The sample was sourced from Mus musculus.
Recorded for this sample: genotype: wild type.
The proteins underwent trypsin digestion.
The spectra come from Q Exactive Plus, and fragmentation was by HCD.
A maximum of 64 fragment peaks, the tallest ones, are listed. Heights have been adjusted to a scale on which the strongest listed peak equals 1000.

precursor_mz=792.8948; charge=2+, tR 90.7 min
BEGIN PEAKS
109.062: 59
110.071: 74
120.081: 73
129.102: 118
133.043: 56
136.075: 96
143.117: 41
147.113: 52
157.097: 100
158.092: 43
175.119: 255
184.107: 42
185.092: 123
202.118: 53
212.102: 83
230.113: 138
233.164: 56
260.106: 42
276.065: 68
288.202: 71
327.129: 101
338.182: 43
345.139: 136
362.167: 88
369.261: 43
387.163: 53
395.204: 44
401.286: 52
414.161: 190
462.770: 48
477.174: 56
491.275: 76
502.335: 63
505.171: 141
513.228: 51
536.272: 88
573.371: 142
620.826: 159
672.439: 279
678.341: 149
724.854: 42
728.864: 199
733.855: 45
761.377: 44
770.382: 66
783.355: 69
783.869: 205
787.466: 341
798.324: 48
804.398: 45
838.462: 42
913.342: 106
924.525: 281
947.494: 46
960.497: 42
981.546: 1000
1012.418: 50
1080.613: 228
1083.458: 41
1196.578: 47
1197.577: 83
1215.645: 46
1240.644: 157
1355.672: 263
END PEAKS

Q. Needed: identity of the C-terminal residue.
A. Arginine, i.e. R.

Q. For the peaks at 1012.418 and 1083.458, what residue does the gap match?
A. Gap 71.040: alanine (A), residue mass 71.037.

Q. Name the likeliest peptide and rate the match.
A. [Carbamidomethyl]-ATDC[Carbamidomethyl]VGHDVATLLR (85%)

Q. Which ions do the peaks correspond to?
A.
ion	m/z
imm H	110.071
VG-CO internal	129.102
imm C(cam)	133.043
VG internal	157.097
y(1)-NH3	158.092
y(1)	175.119
a(2)	202.118
b(2)-H2O	212.102
b(2)	230.113
C[Carbamidomethyl]V internal	260.106
DC[Carbamidomethyl] internal	276.065
y(2)	288.202
b(3)-H2O	327.129
b(3)	345.139
y(3)	401.286
y(8)^2	462.770
a(4)	477.174
y(9)^2	491.275
y(4)	502.335
b(4)	505.171
y(5)	573.371
y(11)^2	620.826
y(6)	672.439
y(12)^2	678.341
y(13)^2	728.864
y(7)	787.466
b(7)	798.324
b(8)	913.342
y(8)	924.525
y(9)	981.546
b(9)	1012.418
y(10)	1080.613
b(10)	1083.458
y(11)	1240.644
y(12)	1355.672

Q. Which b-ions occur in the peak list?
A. b2, b3, b4, b7, b8, b9 and b10.

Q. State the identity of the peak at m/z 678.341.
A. m/z 678.341, ion y(12)^2, the last 12 residues (DCVGHDVATLLR), charge 2+.

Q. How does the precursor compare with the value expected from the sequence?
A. Referenced to the computed m/z of 792.8936, the error is +1.5 ppm.

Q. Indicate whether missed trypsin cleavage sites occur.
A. Missed cleavages: none.